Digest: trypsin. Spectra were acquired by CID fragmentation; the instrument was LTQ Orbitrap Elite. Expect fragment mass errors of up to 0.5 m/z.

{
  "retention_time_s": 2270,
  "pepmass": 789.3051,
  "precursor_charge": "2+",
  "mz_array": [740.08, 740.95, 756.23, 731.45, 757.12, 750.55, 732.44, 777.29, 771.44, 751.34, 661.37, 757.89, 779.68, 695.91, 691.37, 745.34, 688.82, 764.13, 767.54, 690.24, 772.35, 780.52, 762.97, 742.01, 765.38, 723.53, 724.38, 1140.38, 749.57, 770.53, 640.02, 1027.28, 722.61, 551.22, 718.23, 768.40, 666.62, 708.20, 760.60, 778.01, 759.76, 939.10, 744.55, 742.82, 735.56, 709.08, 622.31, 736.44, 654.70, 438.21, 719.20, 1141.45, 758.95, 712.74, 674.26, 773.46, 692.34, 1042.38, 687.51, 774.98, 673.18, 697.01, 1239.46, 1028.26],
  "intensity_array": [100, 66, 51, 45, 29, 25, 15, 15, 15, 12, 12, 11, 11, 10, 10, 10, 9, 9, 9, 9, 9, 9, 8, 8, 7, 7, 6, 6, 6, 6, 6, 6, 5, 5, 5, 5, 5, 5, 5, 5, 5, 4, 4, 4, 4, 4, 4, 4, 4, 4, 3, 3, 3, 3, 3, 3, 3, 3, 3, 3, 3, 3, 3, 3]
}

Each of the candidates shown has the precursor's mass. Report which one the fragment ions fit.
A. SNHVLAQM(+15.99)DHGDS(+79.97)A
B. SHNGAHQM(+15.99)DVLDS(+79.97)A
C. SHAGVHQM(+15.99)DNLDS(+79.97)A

A, that is, SNHVLAQM(+15.99)DHGDS(+79.97)A.

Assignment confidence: high, 99%
Fragment annotation:
  1027.28 y9+
  1140.38 y10+
  1239.46 y11+
  688.82 y12++
  438.21 b4+
  551.22 b5+
  622.31 b6+
  750.55 b7+
  661.37 b12++
  1042.38 y10-H3PO4+
  695.91 b13-H3PO4++
  740.08 prec-H3PO4++
  1028.26 y9+ isotope